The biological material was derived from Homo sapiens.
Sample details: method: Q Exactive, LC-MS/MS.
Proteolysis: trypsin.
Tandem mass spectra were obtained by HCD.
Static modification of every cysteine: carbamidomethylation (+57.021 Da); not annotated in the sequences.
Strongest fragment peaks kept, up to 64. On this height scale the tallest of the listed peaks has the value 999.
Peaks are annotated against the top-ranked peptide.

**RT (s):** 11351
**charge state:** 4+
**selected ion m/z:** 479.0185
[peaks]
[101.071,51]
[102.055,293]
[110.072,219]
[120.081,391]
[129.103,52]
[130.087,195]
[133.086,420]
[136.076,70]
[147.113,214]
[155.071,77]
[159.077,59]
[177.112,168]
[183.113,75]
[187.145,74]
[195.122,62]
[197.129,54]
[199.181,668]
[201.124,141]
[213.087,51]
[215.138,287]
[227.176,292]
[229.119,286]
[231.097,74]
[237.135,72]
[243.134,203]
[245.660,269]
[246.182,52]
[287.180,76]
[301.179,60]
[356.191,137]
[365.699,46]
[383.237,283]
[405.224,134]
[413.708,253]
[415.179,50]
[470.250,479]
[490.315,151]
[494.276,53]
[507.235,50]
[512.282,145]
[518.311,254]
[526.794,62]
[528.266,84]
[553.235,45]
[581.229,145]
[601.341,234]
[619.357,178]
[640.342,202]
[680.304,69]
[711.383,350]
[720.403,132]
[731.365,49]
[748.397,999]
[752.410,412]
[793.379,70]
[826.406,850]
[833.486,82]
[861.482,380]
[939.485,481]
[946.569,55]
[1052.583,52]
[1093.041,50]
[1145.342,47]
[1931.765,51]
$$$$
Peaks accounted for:
mz,ion
101.071,imm(Q)
102.055,imm(E)
110.072,imm(H)
120.081,imm(F)
129.103,y1-H2O
130.087,y1-NH3
147.113,y1
187.145,TL-CO internal
197.129,TL-H2O internal
199.181,LI-CO internal
201.124,LD-CO internal
213.087,TE-H2O internal
215.138,TL internal
227.176,LI internal
229.119,LD internal
231.097,TE internal
237.135,HV internal
243.134,EL internal
246.182,y2
301.179,b5-H2O++
356.191,y6++
365.699,b6-H2O++
383.237,y3
405.224,b3
413.708,y7++
470.250,y8++
490.315,a4
494.276,y4-H2O
512.282,y4
518.311,b4
526.794,y9++
601.341,b5-H2O
619.357,b5
640.342,y5
711.383,y6
720.403,a6
731.365,b6-NH3
748.397,b6
826.406,y7
833.486,a7
861.482,b7
939.485,y8
1052.583,y9
Candidates:
* FRTLTELILDAQEHVK | near certain
Modifications: none
Elemental formula: C86H141N23O26
Calculated mass: 1912.0418 Da
Error: +1.6 ppm
Bonds covered: 13 of 15
Protein match: Nucleolar transcription factor 1 (UBTF, P17480)
Taxon: Homo sapiens
Residues whose order the peaks leave open: F1-T3